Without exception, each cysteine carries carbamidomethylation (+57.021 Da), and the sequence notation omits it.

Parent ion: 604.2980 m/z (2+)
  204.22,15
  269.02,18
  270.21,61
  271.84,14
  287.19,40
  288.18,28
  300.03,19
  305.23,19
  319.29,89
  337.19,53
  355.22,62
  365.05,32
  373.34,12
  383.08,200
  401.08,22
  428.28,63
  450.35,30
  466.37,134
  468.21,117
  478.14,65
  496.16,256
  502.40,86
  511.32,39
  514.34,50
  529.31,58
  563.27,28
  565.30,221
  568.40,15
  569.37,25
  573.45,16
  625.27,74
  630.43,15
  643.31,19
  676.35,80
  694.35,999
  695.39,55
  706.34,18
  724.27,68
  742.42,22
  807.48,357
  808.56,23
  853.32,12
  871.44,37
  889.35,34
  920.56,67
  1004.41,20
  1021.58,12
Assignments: 204.22 y2, 319.29 y3, 466.37 y4, 565.30 y5, 694.35 y6, 807.48 y7, 920.56 y8, 511.32 y9++, 288.18 b3, 514.34 b5, 742.42 b7, 889.35 b8, 676.35 y6-H2O, 502.40 y9-H2O++, 270.21 b3-H2O, 871.44 b8-H2O, 695.39 y6 isotope, 808.56 y7 isotope
Putative IDs: {"EGTLIEVM[+15.9949]N[+0.9840]GK": 0.99}
PTMs: oxidation on M8 and deamidation on N9
Chemical formula: C50H86N12O20S
Calculated monoisotopic mass: 1206.5802 Da
Precursor mass error: +1.0 ppm
Share of listed intensity explained: 63%
Bonds covered: 8 of 10
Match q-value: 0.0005
Protein match: Cell wall-associated protease (wprA, P54423)
Position in protein: 754-764
Taxon: Bacillus subtilis
Observed mass: 1206.581 Da
Stretches of unproven order: E1-G2, G10-K11

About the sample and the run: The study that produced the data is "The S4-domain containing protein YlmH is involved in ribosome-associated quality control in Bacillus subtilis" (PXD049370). The sample material stems from Bacillus subtilis subsp. subtilis str. 168. Recorded for this sample: strain: 168; material: cells; medium: LB; extract: anti-FLAG affinity pull-down, in-gel tryptic digest. Proteins were cut into peptides with trypsin. Mass spectrometer used: Q Exactive Plus. The fragment scans are low resolution (about ±0.5 m/z).